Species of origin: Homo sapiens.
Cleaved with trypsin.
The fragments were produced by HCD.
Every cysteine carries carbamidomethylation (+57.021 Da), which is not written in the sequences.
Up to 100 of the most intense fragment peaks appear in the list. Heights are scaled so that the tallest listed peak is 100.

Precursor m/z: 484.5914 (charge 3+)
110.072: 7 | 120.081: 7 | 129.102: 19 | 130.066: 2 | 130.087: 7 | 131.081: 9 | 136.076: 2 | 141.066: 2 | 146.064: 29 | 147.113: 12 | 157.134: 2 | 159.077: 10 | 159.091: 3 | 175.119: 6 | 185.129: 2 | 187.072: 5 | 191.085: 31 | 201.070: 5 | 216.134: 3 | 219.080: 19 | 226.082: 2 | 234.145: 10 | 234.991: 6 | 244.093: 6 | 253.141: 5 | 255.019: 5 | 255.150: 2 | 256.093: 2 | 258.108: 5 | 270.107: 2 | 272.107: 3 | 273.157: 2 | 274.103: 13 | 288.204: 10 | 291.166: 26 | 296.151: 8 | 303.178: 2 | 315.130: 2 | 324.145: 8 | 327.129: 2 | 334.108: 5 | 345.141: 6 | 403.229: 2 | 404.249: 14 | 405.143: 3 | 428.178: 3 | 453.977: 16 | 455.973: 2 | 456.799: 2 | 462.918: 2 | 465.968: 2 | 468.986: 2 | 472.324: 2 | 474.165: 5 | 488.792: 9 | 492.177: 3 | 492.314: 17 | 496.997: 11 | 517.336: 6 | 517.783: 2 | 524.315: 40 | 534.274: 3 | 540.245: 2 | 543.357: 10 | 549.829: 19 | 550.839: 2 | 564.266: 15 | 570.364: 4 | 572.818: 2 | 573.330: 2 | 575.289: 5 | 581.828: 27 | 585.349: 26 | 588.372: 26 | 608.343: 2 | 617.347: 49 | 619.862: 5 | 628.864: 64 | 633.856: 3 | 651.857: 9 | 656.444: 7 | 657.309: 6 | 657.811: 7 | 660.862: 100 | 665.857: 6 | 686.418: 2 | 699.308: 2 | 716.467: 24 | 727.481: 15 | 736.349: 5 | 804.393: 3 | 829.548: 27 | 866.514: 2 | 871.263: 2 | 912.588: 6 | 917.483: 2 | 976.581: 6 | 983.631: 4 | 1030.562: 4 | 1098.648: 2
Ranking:
1) MSADAM(+15.99)LKALLGSK (99%)
Molecular formula: C61H110N16O20S2 | Monoisotopic mass: 1450.7524 Da | Precursor mass error: -0.0 ppm | Species: Homo sapiens | Observed mass: 1450.752 Da
Interpreted peaks: 129.102 [y1-18], 130.087 [y1-17], 131.081 [internal SA-28], 141.066 [internal SA-18], 147.113 [y1], 157.134 [internal AL-28], 159.077 [internal SA], 185.129 [internal AL], 187.072 [internal AD], 191.085 [a2], 201.070 [b2-18], 216.134 [y2-18], 219.080 [b2], 234.145 [y2], 256.093 [internal SAD-18], 258.108 [internal ADA], 272.107 [b3-18], 273.157 [y3-18], 274.103 [internal SAD], 291.166 [y3], 334.108 [internal DAM(+15.99)], 345.141 [internal SADA], 404.249 [y4], 405.143 [b4], 456.799 [y9-64^2], 488.792 [y9^2], 492.314 [y10-64^2], 517.336 [y5], 524.315 [y10^2], 549.829 [y11-64^2], 570.364 [y6-18], 572.818 [y11-18^2], 581.828 [y11^2], 585.349 [y12-64^2], 588.372 [y6], 608.343 [y12-18^2], 617.347 [y12^2], 628.864 [y13-64^2], 651.857 [y13-18^2], 660.862 [y13^2], 716.467 [y7], 829.548 [y8], 912.588 [y9-64], 976.581 [y9], 1098.648 [y11-64]